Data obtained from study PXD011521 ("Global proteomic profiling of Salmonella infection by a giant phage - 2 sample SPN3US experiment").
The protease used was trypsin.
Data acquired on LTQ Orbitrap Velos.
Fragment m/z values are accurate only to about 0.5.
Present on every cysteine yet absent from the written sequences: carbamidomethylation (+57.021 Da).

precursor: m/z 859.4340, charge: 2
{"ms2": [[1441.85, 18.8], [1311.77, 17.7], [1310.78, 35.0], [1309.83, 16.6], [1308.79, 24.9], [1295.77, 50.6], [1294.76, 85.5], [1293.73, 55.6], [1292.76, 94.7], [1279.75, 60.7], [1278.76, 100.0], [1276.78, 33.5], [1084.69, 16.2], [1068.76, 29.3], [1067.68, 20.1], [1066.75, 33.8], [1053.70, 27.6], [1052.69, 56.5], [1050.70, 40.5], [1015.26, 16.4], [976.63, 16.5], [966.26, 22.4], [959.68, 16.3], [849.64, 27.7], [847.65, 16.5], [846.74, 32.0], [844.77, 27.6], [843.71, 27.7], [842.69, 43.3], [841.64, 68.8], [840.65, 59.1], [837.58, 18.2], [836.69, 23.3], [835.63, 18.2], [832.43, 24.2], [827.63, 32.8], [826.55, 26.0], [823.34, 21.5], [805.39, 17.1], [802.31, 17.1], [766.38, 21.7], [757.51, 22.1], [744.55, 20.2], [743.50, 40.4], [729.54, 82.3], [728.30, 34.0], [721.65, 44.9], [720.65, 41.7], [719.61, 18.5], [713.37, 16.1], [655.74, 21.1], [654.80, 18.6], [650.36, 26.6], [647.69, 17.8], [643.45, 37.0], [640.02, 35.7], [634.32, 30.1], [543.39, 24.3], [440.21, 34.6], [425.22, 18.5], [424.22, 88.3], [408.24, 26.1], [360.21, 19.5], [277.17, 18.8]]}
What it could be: no peptide assigned